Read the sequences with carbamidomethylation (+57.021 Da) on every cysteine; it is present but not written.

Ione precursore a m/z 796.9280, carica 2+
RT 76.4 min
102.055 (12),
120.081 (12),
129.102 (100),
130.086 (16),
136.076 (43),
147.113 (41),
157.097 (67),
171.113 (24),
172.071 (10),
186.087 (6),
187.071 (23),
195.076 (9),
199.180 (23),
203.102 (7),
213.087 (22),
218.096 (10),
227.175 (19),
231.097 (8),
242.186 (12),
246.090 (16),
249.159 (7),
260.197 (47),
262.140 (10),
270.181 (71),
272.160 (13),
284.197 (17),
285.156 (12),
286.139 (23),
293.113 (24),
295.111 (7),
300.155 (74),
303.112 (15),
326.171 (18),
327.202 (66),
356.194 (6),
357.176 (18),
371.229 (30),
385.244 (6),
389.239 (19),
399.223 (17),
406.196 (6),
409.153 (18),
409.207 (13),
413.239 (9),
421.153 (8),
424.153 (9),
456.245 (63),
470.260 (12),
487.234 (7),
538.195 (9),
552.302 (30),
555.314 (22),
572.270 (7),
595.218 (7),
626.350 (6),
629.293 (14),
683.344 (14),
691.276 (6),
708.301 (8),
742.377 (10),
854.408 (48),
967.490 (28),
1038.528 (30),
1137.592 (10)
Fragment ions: y1 +K 147.113 | y2 +L 260.197 | y3 +E 389.239 | y4 +Y 552.302 | y5 +M 683.344 | y7 +GN 854.408 | y8 +L 967.490 | y9 +A 1038.528 | y10 +V 1137.592 | b1 +[Carbamyl]-L 157.097 | b2 +L 270.181 | b3 +G 327.202 | b4 +E 456.245 | b5 +V 555.314 | b6 +A 626.350 | y1-NH3 130.086 | y3-H2O 371.229 | a1 129.102 | a2 242.186 | int LG 171.113 | int GN 172.071 | int GE 187.071 | int NM-CO 218.096 | int NM 246.090 | int VAL 284.197 | int LGN 285.156 | int GEV 286.139 | int YE 293.113 | int MY 295.111 | int LGE 300.155 | int GNM 303.112 | int ALGN 356.194 | int GEVA 357.176 | int LGEV 399.223 | int YEL 406.196 | int NMY 409.153 | int EVAL 413.239 | int MYE 424.153 | int NMYE 538.195 | imm. E 102.055 | imm. Y 136.076
Top hit: [Carbamyl]-LLGEVALGNMYELK (almost certain)
PTMs: carbamylation on the N-terminus | Formula: C71H117N17O22S | Calculated monoisotopic mass: 1591.8280 Da | Bonds covered: 12 of 13 | Protein match: Poly [ADP-ribose] polymerase 1 (PARP1, P09874) | Position in protein: 920-933 | Protein's organism: Homo sapiens | Neutral mass: 1591.841 Da | Residues the ladder does not order: G8-N9

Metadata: Organism: Homo sapiens. Experimental condition: clinical group: histologically normal; time: adult; material: CD4+ T cells; extract: basic reversed-phase peptide fractionation; method: basic reversed-phase fractionation, LTQ Orbitrap Velos; fraction: 13. MS/MS fragmentation: HCD.